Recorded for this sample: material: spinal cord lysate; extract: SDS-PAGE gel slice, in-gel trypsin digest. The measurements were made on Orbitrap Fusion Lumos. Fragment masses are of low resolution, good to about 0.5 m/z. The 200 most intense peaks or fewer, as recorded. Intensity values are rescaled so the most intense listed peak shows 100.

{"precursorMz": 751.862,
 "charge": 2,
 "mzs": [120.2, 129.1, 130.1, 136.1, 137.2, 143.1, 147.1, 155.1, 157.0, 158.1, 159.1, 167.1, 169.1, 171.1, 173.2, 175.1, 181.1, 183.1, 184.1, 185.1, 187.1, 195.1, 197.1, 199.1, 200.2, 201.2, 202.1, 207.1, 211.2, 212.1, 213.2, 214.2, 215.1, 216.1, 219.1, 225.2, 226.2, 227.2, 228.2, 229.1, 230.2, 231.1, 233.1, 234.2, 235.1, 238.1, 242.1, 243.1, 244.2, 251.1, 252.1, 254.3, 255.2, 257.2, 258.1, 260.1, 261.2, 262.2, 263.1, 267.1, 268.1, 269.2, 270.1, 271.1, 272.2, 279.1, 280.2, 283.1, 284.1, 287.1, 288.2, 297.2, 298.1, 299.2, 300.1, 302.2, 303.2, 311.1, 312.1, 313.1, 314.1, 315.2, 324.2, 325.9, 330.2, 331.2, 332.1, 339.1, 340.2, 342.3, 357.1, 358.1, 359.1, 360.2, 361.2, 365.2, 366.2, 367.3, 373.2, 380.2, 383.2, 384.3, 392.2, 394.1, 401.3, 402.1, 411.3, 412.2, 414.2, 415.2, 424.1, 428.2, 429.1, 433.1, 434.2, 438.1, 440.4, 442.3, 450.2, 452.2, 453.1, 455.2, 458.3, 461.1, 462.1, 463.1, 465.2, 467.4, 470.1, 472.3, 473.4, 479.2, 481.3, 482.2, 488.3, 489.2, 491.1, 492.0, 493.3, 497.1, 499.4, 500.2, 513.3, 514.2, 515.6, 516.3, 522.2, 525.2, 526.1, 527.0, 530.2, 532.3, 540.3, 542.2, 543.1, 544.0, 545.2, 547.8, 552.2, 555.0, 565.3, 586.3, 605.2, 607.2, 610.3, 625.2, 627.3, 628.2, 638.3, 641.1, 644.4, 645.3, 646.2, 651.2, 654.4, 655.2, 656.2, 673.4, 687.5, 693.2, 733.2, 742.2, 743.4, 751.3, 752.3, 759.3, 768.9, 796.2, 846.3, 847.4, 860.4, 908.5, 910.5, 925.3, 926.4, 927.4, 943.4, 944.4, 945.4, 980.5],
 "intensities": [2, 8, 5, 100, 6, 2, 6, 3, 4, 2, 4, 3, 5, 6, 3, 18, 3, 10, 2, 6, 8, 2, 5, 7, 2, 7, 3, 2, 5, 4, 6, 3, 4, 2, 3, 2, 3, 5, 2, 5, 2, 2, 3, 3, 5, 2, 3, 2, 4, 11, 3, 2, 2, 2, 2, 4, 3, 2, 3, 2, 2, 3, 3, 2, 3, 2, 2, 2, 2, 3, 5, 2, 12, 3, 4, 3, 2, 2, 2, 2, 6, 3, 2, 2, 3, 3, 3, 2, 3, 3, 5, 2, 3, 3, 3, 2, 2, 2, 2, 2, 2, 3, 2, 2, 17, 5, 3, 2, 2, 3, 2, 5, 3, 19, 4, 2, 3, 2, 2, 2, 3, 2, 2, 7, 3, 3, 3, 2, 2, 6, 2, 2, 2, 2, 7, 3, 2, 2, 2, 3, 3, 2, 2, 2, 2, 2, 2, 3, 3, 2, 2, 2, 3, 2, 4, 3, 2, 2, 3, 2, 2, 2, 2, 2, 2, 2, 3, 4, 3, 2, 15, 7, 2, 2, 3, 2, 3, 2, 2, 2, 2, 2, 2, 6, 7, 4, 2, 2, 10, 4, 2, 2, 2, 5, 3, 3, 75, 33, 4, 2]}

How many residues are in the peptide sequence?
Residue count: 13.

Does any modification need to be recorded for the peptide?
Yes, list ammonia loss on the N-terminus.

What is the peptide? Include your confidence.
[-17.0265]-QADYVPSDQDLLR, 0.99

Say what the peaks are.
136.1 → Y immonium
175.1 → y(1)
183.1 → b(2)
288.2 → y(2)
298.1 → b(3)
401.3 → y(3)
402.1 → y(3) M+1
433.1 → a(4)
461.1 → b(4)
516.3 → y(4)
542.2 → b(5)-H2O
644.4 → y(5)
645.3 → y(5) M+1
846.3 → y(7)
847.4 → y(7) M+1
943.4 → y(8)
944.4 → y(8) M+1

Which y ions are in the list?
y1, y2, y3, y4, y5, y7 and y8.